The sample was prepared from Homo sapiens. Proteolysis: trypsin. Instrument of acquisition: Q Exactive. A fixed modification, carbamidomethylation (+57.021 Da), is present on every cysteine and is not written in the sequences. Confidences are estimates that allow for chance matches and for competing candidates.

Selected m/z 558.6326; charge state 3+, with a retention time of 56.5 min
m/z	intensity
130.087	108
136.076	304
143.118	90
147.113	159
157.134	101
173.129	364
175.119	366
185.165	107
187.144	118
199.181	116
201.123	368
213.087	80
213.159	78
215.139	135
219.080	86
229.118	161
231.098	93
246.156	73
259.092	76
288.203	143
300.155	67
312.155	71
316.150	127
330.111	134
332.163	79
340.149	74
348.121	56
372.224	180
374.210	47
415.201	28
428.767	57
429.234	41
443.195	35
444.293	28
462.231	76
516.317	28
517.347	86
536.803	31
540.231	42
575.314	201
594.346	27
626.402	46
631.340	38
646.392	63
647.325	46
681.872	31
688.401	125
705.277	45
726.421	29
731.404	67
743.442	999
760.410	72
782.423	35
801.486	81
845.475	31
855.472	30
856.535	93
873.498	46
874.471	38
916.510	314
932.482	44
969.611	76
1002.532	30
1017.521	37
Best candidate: EEVEAM(+15.99)LLPETLKR, probability 99%
Elemental formula: C72H124N18O25S; Error: +3.2 ppm; Explained intensity: 37%; Backbone bonds with an ion: 8 of 13; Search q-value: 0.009; Precursor neutral mass: 1672.876 Da; Order not fixed by the main ion series: V3-E4, A5-M6, T11-K13
Fragment annotation: 175.119 y1, 231.098 a2, 259.092 b2, 300.155 VEA internal, 330.111 EAM(+15.99)-H2O internal, 332.163 AM(+15.99)L internal, 340.149 b3-H2O, 348.121 EAM(+15.99) internal, 372.224 y6++, 374.210 M(+15.99)LL internal, 428.767 y7++, 517.347 y4, 540.231 b5-H2O, 594.346 y10++, 646.392 y5, 705.277 b6, 726.421 y6-NH3, 743.442 y6, 969.611 y8